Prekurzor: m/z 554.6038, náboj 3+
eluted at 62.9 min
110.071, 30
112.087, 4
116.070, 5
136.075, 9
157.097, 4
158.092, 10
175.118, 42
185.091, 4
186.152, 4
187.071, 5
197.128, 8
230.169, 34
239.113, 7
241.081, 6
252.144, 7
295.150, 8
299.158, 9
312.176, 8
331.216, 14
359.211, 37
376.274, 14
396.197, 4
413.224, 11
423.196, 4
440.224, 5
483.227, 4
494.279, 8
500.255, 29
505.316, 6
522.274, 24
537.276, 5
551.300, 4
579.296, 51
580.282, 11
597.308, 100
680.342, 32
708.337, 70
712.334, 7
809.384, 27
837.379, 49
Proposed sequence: (tmt)-EYGEQ(deam)IDPSTHR
Confidence: 0.99
Chemical formula: C68[13C]4H109N18[15N]O26 | Theoretical neutral mass: 1660.7896 Da | Precursor mass error: +0.0 ppm | Share of listed intensity explained: 92% | Bonds covered: 11 of 11 | Protein: Protein canopy homolog 2 (CNPY2, Q9Y2B0) | Residues: 91-102 | Taxon: Homo sapiens | Order not fixed by the main ion series: none
Interpreted peaks: Imm-H (110.071), Imm-R-NH3 (112.087), Imm-Y (136.075), internal PS-CO (157.097), y1-NH3 (158.092), y1 (175.118), internal PS (185.091), internal GE (187.071), intact tag (230.169), internal TH (239.113), y2-NH3 (295.150), y5²⁺ (299.158), y2 (312.176), a1 (331.216), b1 (359.211), y3-NH3 (396.197), y3 (413.224), internal PSTH (423.196), y4-NH3 (483.227), a2 (494.279), y4 (500.255), b2 (522.274), a3 (551.300), b3 (579.296), y5-NH3 (580.282), y5 (597.308), a4 (680.342), b4 (708.337), y6 (712.334), a5 (809.384), b5 (837.379)

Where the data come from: The sample material stems from Homo sapiens. Sample conditions: strain: HuCCT1; material: biliary tract cancer cells; extract: whole proteome. Protease used: trypsin. Mass spectrometer: Q Exactive.